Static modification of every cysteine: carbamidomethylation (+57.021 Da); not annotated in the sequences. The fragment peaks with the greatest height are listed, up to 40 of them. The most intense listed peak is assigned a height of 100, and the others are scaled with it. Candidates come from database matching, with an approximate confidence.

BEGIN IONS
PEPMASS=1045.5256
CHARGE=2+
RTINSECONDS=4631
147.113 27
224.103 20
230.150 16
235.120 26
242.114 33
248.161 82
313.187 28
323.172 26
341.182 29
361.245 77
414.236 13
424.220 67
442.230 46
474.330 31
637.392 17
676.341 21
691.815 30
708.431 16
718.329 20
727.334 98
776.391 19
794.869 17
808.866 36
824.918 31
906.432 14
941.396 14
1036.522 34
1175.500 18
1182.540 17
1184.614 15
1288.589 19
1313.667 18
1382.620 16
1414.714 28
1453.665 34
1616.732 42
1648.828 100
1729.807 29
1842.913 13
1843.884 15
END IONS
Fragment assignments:
147.113: y1 +K
248.161: y2 +T
361.245: y3 +L
474.330: y4 +I
637.392: y5 +Y
708.431: y6 +A
1184.614: y10
1313.667: y11 +E
1414.714: y12 +T
776.391: y13^2 +H
1648.828: y14 +P
824.918: y14^2
242.114: b3 +PGS
341.182: b4 +V
442.230: b5 +T
676.341: b7 +PH
906.432: b9 +TE
1182.540: b11 +FE
1382.620: b13 +AE
691.815: b13^2
1453.665: b14 +A
727.334: b14^2
1616.732: b15 +Y
808.866: b15^2
1729.807: b16 +I
230.150: y2-H2O
224.103: b3-H2O
323.172: b4-H2O
424.220: b5-H2O
718.329: b14-H2O^2
313.187: a4
414.236: a5
1036.522: parent-H2O^2
235.120: internal PH
Putative peptide: PGSVTPHTEFEAEAYILTK [90%]
PTMs: none; Elemental formula: C95H144N22O31; Matched intensity: 92%; Backbone bonds with an ion: 14 of 18; Precursor neutral mass: 2089.037 Da

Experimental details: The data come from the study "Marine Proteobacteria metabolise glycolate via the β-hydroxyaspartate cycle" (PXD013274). Sample: Paracoccus denitrificans PD1222. Sample conditions: strain: PD1222; material: cells; time: mid-exponential phase; extract: SDS lysate, tryptic peptides (SP3). For digestion, trypsin was used. The mass spectrometer was Q Exactive.